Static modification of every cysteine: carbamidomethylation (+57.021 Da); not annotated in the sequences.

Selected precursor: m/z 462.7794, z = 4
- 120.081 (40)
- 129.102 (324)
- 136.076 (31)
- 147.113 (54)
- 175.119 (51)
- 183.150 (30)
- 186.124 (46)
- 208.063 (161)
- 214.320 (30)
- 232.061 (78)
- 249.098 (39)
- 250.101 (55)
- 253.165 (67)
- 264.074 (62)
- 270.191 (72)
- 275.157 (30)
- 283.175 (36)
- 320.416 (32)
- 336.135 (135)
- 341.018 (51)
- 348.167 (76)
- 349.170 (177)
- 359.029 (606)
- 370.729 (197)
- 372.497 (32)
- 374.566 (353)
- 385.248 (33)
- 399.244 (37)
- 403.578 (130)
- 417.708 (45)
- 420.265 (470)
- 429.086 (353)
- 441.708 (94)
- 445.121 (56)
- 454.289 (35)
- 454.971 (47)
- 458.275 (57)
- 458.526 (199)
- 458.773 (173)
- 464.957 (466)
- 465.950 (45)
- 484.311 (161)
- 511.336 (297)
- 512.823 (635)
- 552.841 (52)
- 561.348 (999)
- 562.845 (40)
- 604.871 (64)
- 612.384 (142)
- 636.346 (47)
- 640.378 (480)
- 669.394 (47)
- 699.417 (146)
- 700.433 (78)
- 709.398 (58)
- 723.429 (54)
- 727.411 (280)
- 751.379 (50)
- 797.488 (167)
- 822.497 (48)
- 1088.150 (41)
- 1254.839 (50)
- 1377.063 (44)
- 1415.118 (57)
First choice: IRIQESPGKVAAGRLPR (0.99)
Formula: C80H142N28O22
Matched intensity: 58%
Cleavages seen: 9 of 16
Protein's organism: Homo sapiens
Neutral mass: 1847.088 Da
Stretches of unproven order: I1-R2, I3-Q4, A11-P16
What each peak is:
y1: 175.119
internal GK: 186.124
b2-NH3: 253.165
b2: 270.191
internal PGK: 283.175
y7++: 370.729
y11+++: 374.566
y12+++: 403.578
y8++: 420.265
parent-H2O++++: 458.275
parent-NH3++++: 458.526
parent-NH3++++ 13C: 458.773
y9++: 484.311
b4: 511.336
y10++: 512.823
y11-NH3++: 552.841
y11++: 561.348
y12++: 604.871
a5: 612.384
b5: 640.378
y13++: 669.394
a6: 699.417
b6-H2O: 709.398
y7-NH3: 723.429
b6: 727.411
y8-NH3: 822.497

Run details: The specimen is from Homo sapiens. Proteolysis was carried out with trypsin. Peptide fragmentation: HCD.